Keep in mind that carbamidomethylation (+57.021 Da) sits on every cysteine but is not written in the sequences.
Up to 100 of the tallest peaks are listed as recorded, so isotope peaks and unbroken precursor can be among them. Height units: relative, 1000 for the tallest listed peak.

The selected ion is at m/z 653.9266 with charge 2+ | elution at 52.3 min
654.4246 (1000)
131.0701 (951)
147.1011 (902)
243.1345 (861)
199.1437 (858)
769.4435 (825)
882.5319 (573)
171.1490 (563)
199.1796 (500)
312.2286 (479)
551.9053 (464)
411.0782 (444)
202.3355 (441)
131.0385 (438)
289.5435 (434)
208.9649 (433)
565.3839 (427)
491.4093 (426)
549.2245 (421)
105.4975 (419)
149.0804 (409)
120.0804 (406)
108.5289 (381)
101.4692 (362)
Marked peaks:
a2 171.1490
b2 199.1437
b3 312.2286
y7 769.4435
y8 882.5319
Interpretation: VVLLIDVPIIGR
Assignment confidence: strong, 90%
Also possible: none found
Modified residues: none | Molecular formula: C62H111N15O15 | Theoretical neutral mass: 1305.8384 Da | Precursor mass error: +0.2 ppm | Share of listed intensity explained: 25% | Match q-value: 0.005 | Order taken from the database: D6-R12

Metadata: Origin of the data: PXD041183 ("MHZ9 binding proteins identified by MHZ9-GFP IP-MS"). The origin of the sample is Oryza sativa. Sample conditions: material: etiolated seedlings; treatment: ethylene; dose: 10 μL/L; time: 8 h ethylene, 2-day-old seedlings; extract: GFP-Trap immunoprecipitation. Digestion enzyme: trypsin. Spectra from Q Exactive.